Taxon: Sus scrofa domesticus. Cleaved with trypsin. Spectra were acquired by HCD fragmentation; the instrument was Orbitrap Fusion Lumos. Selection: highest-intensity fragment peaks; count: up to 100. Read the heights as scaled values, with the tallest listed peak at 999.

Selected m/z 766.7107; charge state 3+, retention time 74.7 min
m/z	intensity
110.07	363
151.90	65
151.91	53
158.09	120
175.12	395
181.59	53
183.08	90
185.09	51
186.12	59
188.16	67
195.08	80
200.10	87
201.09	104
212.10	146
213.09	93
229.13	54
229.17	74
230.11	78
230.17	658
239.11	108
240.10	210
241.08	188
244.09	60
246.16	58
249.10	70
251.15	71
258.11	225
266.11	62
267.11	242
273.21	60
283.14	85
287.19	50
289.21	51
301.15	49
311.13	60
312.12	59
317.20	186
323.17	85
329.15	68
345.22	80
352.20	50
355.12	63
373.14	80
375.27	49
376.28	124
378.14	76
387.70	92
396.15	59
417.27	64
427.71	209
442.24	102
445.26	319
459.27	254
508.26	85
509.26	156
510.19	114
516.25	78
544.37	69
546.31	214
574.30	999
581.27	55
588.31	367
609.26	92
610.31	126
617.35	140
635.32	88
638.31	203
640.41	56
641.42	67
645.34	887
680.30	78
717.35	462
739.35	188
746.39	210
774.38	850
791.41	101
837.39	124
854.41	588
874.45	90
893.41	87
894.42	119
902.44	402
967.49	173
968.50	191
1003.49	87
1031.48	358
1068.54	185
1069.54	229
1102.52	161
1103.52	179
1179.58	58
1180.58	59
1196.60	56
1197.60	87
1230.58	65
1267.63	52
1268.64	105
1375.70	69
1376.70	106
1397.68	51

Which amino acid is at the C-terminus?
Residue: arginine (R).

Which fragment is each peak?
175.12 y1 | 246.16 y2 | 345.22 y3 | 459.27 y4 | 588.31 y5 | 717.35 y6 | 854.41 y7 | 427.71 y7++ | 967.49 y8 | 1068.54 y9 | 1196.60 y10 | 1267.63 y11 | 317.20 b1 | 445.26 b2 | 574.30 b3 | 645.34 b4 | 774.38 b5 | 902.44 b6 | 1031.48 b7 | 1102.52 b8 | 1230.58 b9 | 158.09 y1-NH3 | 229.13 y2-NH3 | 442.24 y4-NH3 | 837.39 y7-NH3 | 1179.58 y10-NH3 | 289.21 a1 | 417.27 a2 | 546.31 a3 | 617.35 a4 | 746.39 a5 | 874.45 a6 | 1003.49 a7 | 183.08 internal-EA-H2O | 200.10 internal-AQ | 201.09 internal-EA | 212.10 internal-QT-H2O | 230.11 internal-QT | 239.11 internal-HE-CO | 240.10 internal-QE-H2O | 244.09 internal-EN | 249.10 internal-HE-H2O | 251.15 internal-IH | 258.11 internal-QE | 267.11 internal-HE | 283.14 internal-AQT-H2O | 301.15 internal-AQT | 311.13 internal-QEA-H2O | 329.15 internal-QEA | 352.20 internal-TIH | 355.12 internal-EEN-H2O | 373.14 internal-EEN | 378.14 internal-HEE-H2O | 396.15 internal-HEE | 510.19 internal-HEEN | 110.07 immonium H | 230.17 whole tag | 968.50 y8 M+1 | 1069.54 y9 M+1 | 1103.52 b8 M+1 | 1180.58 y10-NH3 M+1

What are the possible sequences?
[TMT6plex]-SQEAEQEAQTIHEENVAR
Confidence: firm, 99%
Also possible: none found

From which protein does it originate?
RNA polymerase II associated protein 1 (RPAP1, A0A4X1UV13), residues 217 to 234.

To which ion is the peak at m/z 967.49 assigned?
The ion y8 accounts for m/z 967.49: the last 8 residues (IHEENVAR), charge 1+.

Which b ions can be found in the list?
b1, b2, b3, b4, b5, b6, b7, b8 and b9.

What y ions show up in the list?
y1, y2, y3, y4, y5, y6, y7, y8, y9, y10 and y11.